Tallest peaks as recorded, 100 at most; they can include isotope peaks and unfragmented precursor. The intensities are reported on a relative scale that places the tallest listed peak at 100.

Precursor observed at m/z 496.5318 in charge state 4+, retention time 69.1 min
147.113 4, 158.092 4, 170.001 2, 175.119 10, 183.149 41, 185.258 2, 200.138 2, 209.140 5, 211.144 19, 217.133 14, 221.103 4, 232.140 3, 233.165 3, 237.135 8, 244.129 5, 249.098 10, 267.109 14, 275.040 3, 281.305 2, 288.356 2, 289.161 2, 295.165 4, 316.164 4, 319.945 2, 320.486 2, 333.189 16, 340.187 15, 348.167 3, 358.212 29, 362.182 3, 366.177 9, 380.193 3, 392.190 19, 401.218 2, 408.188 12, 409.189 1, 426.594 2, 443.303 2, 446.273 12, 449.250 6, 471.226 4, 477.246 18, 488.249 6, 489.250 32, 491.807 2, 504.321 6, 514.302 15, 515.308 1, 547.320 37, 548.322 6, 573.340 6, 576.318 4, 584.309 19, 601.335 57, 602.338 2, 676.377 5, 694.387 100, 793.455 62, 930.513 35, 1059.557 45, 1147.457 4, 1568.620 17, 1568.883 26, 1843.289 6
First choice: DKPFLLPIEHVFTITGR
Probability correct: 0.99
Molecular formula: C94H147N23O24 | Calculated monoisotopic mass: 1982.0989 Da | Mass error: -0.4 ppm | Matched intensity: 75% | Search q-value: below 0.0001 | Protein match: Elongation factor Tu (G4V780) | Protein's organism: Schistosoma mansoni | Order taken from the database: D1-K2, P3-F4, L6-I8
Interpreted peaks: y1-NH3 158.092, y1 175.119, int LP-CO 183.149, int HV-CO 209.140, int LP 211.144, y2 232.140, int HV 237.135, b2 244.129, int EH-H2O 249.098, int EH 267.109, y3-NH3 316.164, y3 333.189, int PIE 340.187, int EHV-H2O 348.167, int PFL 358.212, int IEH-H2O 362.182, int EHV 366.177, int IEH 380.193, y4 446.273, b4-NH3 471.226, int PIEH 477.246, b4 488.249, y5 547.320, y5 iso1 548.322, a5 573.340, int PIEHV 576.318, b5-NH3 584.309, b5 601.335, b5 iso1 602.338, y6-H2O 676.377, y6 694.387, y7 793.455, y8 930.513, y9 1059.557

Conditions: Origin (species): Schistosoma mansoni. Experimental condition: material: esophageal fragment; time: adult, 45 days after mouse infection. The peptides result from digestion with trypsin.